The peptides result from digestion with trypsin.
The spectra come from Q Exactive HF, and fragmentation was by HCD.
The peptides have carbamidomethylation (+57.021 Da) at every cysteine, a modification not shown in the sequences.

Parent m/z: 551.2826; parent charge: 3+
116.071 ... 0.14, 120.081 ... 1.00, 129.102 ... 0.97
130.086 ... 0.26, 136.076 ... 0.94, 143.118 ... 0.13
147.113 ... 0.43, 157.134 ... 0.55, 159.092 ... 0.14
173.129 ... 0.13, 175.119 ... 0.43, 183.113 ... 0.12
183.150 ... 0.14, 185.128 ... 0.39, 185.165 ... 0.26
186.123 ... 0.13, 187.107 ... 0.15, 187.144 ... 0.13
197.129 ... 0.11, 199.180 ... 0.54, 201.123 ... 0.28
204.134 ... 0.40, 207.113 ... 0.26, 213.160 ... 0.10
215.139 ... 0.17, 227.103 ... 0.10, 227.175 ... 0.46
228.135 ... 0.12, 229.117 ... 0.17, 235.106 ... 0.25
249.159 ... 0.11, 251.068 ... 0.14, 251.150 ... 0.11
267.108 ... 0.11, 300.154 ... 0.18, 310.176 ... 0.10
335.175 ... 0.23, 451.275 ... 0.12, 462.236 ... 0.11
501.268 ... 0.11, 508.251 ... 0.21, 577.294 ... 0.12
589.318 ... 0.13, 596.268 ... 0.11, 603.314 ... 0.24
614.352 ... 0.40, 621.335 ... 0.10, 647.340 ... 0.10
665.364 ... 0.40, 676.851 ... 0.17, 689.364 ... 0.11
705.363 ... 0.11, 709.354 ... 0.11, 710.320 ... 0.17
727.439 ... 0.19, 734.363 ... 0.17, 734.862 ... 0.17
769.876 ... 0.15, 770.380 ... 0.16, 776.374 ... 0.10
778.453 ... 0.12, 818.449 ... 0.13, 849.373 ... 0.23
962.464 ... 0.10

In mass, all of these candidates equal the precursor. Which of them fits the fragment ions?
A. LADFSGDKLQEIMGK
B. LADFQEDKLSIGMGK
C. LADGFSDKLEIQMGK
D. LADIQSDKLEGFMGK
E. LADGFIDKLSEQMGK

Answer: A

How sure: secure
Peak identities: imm. F = 120.081, y1-H2O+ = 129.102, y1-NH3+ = 130.086, y1+ = 147.113, a2+ = 157.134, b2+ = 185.128, y2-H2O+ = 186.123, y2-NH3+ = 187.107, y2+ = 204.134, b3+ = 300.154, y3+ = 335.175, y5+ = 577.294, y11++ = 603.314, y12++ = 676.851, y6+ = 705.363, y13++ = 734.363, y13++ iso1 = 734.862, y14++ = 769.876, y14++ iso1 = 770.380, y7+ = 818.449